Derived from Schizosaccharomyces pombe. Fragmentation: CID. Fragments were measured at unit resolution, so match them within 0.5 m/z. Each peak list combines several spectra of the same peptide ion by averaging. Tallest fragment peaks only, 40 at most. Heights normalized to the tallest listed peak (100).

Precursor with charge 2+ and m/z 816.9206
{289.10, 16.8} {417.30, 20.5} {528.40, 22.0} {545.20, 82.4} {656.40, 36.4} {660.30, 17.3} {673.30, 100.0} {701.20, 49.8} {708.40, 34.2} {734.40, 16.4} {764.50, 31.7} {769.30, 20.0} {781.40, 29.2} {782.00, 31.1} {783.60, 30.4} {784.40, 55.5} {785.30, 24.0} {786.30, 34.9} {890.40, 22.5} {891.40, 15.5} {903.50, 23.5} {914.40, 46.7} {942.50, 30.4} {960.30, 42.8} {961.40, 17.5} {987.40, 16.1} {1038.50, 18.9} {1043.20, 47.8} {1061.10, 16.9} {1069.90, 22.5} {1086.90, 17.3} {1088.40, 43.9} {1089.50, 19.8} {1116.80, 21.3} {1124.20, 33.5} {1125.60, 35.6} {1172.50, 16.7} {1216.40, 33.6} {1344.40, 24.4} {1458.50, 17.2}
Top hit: LSIFEELQQQQNR
Chance of being right: 99%
Modified residues: none | Molecular formula: C70H113N21O24 | Calculated mass: 1631.8267 Da | Matched intensity: 48% | Bonds covered: 9 of 12 | Protein: Amino-acid acetyltransferase, mitochondrial (arg6, O94330) | Residues: 118-130 | Protein's organism: Schizosaccharomyces pombe | Order taken from the database: L1-I3, L7-Q8
Peaks accounted for: [(289.10, "y2"), (417.30, "y3"), (545.20, "y4"), (660.30, "y10(2+)"), (673.30, "y5"), (701.20, "b6-18"), (914.40, "y7"), (960.30, "b8"), (961.40, "b8+i"), (1043.20, "y8"), (1088.40, "b9"), (1089.50, "b9+i"), (1172.50, "y9"), (1216.40, "b10"), (1344.40, "b11"), (1458.50, "b12")]